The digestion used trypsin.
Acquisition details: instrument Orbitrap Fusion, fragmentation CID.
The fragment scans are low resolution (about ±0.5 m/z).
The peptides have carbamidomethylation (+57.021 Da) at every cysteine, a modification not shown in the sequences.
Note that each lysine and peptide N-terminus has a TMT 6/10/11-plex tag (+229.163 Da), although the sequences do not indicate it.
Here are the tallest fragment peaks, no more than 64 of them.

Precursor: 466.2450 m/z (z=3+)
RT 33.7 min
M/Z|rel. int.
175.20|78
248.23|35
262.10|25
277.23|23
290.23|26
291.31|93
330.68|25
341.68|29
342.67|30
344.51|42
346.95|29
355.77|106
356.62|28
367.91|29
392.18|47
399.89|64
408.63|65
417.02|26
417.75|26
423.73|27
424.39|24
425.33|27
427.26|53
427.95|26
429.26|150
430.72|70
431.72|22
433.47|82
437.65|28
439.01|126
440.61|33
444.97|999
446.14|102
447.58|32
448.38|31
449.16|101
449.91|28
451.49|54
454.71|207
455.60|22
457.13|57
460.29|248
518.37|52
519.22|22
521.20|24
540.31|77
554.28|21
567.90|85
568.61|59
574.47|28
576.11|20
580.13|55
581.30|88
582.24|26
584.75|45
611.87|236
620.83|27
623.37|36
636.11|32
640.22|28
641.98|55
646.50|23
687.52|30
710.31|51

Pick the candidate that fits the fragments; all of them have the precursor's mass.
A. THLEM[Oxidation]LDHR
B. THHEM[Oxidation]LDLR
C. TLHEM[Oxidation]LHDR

Pick C, TLHEM[Oxidation]LHDR. Matched b and y ion counts: 12 for A, 3 for B and 14 for C.

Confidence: probable
Peak identities:
- 175.20: y1
- 290.23: y2
- 291.31: b3 2+
- 355.77: b4 2+
- 427.26: y3
- 429.26: b5 2+
- 460.29: precursor-H2O 3+
- 540.31: y4
- 581.30: b3
- 582.24: b3 isotope
- 611.87: b8 2+